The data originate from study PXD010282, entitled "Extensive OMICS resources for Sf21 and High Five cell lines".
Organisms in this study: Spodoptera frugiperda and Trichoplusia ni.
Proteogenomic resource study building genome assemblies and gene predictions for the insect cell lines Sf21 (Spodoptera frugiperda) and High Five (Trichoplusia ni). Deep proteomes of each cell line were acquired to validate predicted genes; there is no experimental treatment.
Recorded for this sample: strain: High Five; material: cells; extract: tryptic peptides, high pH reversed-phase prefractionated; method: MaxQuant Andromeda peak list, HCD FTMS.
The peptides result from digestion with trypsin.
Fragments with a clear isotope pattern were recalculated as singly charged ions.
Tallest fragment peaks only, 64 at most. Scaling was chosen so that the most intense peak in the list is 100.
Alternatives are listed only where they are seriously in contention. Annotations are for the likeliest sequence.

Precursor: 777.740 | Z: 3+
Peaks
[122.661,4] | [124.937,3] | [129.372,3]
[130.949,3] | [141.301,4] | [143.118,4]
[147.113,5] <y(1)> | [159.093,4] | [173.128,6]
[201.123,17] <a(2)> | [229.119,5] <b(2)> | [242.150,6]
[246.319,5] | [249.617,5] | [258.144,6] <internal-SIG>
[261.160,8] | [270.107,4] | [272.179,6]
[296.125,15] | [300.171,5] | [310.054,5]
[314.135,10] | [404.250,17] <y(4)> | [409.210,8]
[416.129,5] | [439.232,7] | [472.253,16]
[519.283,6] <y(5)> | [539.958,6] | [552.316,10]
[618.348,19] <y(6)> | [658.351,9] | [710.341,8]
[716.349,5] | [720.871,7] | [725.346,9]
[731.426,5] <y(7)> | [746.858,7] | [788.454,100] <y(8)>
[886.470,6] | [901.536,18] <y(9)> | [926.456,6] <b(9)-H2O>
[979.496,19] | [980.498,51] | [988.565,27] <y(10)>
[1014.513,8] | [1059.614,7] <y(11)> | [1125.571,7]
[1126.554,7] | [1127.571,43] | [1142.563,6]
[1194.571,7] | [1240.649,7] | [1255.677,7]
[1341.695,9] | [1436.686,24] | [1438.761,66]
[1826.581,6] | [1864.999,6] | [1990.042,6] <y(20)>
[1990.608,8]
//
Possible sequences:
#1 EVLQNTSATVDNASIGLVDSGLK	0.99
Mods: none
Elemental formula: C98H167N27O38
Explained intensity: 33%
Bond coverage: 11 of 22
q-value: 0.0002
Source protein: Nucleolar protein dao-5-like (LOC113504951, A0A7E5WR87)
Residues: 355-377
Protein's organism: Trichoplusia ni
Precursor neutral mass: 2330.198 Da